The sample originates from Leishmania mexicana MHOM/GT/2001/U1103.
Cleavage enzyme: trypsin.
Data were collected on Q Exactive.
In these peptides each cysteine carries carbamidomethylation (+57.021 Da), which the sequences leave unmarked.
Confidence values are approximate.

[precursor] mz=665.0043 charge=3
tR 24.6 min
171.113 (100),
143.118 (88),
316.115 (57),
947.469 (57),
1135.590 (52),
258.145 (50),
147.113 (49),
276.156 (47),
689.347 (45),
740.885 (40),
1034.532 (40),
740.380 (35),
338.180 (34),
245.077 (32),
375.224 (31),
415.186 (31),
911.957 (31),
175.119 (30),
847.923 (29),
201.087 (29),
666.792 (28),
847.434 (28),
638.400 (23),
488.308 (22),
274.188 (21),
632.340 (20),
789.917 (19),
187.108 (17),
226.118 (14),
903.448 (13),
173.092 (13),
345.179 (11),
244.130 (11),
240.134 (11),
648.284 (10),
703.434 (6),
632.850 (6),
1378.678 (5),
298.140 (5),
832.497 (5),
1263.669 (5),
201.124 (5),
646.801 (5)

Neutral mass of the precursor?
Taking the proton mass 1.00728 off the m/z and then multiplying by 3 gives 1991.991 Da.

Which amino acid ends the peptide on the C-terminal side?
Lysine (K)

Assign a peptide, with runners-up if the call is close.
- VAEN(deam)VTDKTSDESKLVEK (confidence 0.99)

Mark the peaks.
143.118 = a2, 147.113 = y1, 171.113 = b2, 173.092 = int(AE-CO), 201.087 = int(AE), 201.124 = int(VT), 244.130 = int(DK), 245.077 = int(EN(deam)), 258.145 = y2-H2O, 276.156 = y2, 316.115 = int(AEN(deam)), 345.179 = int(TDK), 375.224 = y3, 415.186 = b4, 488.308 = y4, 632.340 = y11++, 703.434 = y6, 740.380 = y13++, 740.885 = y13++ iso1, 789.917 = y14++, 847.434 = y15++, 903.448 = y16-NH3++, 911.957 = y16++, 947.469 = y17++, 1034.532 = y9, 1135.590 = y10, 1263.669 = y11

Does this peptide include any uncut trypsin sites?
Uncut after K8 and K14; total 2.

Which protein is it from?
Uncharacterized protein (LMXM_34_4710, E9B700), residues 555 to 572.

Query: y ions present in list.
y1, y2, y3, y4, y6, y9, y10, y11, y13, y14, y15, y16 and y17.